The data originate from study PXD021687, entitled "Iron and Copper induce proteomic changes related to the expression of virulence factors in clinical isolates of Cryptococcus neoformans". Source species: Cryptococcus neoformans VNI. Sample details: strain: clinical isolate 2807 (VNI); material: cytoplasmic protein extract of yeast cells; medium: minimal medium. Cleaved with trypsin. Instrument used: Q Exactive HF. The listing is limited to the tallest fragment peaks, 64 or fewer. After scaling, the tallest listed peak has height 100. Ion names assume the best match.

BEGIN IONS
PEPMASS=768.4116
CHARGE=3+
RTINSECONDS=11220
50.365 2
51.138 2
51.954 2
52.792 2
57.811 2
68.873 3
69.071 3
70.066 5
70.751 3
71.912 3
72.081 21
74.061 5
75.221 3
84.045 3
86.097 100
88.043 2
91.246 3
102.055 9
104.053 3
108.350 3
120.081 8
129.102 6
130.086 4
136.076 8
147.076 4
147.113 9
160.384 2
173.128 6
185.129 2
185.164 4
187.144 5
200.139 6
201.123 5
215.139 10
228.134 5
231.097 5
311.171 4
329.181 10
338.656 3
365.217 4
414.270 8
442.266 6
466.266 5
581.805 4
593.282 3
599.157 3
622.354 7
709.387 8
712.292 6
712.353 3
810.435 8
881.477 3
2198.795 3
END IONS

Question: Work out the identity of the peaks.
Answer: 147.113 [y1 +K], 74.061 [y1^2], 365.217 [y3 +FA], 466.266 [y4 +T], 622.354 [y6 +GV], 709.387 [y7 +S], 810.435 [y8 +T], 881.477 [y9 +A], 215.139 [b2 +LT], 329.181 [b3 +N], 442.266 [b4 +I], 129.102 [y1-H2O], 130.086 [y1-NH3], 200.139 [y2-H2O], 201.123 [y2-NH3], 311.171 [b3-H2O], 187.144 [a2], 414.270 [a4], 185.129 [internal IA], 228.134 [internal NI], 231.097 [internal TE], 72.081 [immonium V], 84.045 [immonium E-H2O], 86.097 [immonium L/I], 102.055 [immonium E], 120.081 [immonium F], 136.076 [immonium Y]

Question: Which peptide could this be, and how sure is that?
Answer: LTNIYFDVLTEIATSGVTFAK
Assignment confidence: 0.99

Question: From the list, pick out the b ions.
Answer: b2, b3 and b4.

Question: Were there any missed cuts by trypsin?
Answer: No site was missed.

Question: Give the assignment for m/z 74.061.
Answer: The signal at m/z 74.061 is annotated y1^2: the last residue (K), charge 2+.

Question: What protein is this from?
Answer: Fatty acid synthase subunit alpha, fungi type (CNAG_02100, J9VSX5), residues 230 to 250.